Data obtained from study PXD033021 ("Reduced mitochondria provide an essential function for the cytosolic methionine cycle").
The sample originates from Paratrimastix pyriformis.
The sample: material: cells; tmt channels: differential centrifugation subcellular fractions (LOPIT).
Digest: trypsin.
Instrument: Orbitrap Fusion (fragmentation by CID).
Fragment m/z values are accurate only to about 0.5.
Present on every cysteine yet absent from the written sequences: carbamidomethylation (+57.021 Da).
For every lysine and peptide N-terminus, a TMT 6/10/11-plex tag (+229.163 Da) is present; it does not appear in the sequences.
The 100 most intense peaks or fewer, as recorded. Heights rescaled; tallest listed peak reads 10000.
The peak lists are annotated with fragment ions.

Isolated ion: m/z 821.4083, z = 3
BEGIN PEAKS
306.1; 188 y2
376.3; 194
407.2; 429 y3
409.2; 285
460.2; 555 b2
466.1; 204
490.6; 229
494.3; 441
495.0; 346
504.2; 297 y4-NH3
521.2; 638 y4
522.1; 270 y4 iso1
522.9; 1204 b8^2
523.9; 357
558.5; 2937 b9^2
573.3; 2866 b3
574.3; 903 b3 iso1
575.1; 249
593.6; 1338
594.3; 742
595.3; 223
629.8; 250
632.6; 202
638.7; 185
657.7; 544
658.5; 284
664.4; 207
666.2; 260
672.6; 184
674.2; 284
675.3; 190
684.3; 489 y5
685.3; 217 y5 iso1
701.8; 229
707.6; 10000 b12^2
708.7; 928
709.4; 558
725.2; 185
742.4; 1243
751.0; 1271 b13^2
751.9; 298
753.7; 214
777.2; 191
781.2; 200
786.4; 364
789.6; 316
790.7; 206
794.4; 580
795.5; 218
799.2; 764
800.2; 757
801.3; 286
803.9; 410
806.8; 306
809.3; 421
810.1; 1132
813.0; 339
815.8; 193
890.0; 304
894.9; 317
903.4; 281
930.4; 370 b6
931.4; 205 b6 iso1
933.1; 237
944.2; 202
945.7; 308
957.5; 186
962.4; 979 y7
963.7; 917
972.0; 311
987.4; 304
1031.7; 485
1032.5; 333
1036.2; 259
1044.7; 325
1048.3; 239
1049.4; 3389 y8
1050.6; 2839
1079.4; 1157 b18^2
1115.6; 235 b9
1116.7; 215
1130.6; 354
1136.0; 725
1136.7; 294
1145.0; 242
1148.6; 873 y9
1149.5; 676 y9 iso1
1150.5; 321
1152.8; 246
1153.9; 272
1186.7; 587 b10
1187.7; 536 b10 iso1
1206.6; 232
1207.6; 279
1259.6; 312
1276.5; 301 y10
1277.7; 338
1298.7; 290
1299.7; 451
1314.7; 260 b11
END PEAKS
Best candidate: MVIPM[Oxidation]LGGAAQVSYDYNTMR, near certain, 98%
Theoretical neutral mass: 2461.2007 Da
Precursor error: +1.0 ppm
Bonds covered: 13 of 19
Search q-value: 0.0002
Measured neutral mass: 2461.203 Da
Order not shown by the fragments: M1-V2, P4-L6, Y14-D15, M19-R20